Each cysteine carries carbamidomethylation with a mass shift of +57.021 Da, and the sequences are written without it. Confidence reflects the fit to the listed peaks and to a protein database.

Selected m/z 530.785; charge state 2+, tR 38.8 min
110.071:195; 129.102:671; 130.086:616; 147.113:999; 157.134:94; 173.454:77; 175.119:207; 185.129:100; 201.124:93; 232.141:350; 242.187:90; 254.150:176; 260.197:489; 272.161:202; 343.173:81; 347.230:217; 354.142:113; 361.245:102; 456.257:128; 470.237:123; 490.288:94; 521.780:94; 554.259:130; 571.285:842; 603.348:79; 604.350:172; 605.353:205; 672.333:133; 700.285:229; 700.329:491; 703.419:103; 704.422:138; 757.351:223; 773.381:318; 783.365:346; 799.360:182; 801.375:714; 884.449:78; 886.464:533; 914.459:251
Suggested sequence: RGEIDETLK
Probability: 0.99
Formula: C44H77N13O17
Matched intensity: 68%
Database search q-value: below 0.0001
Precursor neutral mass: 1059.555 Da
Assigned peaks:
110.071:195 (n/a); 129.102:671 (y1-H2O); 130.086:616 (y1-NH3); 147.113:999 (y1); 157.134:94 (n/a); 173.454:77 (n/a); 175.119:207 (n/a); 185.129:100 (n/a); 201.124:93 (n/a); 232.141:350 (n/a); 242.187:90 (y2-H2O); 254.150:176 (n/a); 260.197:489 (y2); 272.161:202 (n/a); 343.173:81 (b3); 347.230:217 (n/a); 354.142:113 (n/a); 361.245:102 (y3); 456.257:128 (b4); 470.237:123 (n/a); 490.288:94 (y4); 521.780:94 (precursor-H2O²⁺); 554.259:130 (b5-NH3); 571.285:842 (b5); 603.348:79 (n/a); 604.350:172 (n/a); 605.353:205 (n/a); 672.333:133 (a6); 700.285:229 (n/a); 700.329:491 (b6); 703.419:103 (n/a); 704.422:138 (n/a); 757.351:223 (n/a); 773.381:318 (a7); 783.365:346 (b7-H2O); 799.360:182 (n/a); 801.375:714 (b7); 884.449:78 (n/a); 886.464:533 (a8); 914.459:251 (b8)

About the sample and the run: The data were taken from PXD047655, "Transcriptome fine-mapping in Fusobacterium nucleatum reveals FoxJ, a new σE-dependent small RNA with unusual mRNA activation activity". Sample from Fusobacterium nucleatum subsp. nucleatum ATCC 23726. Sample conditions: strain: ATCC 23726; material: cells; genome: NZ_CP028109.1. The protease used was trypsin. Mass spectrometer: Orbitrap Fusion. Fragmentation method: HCD.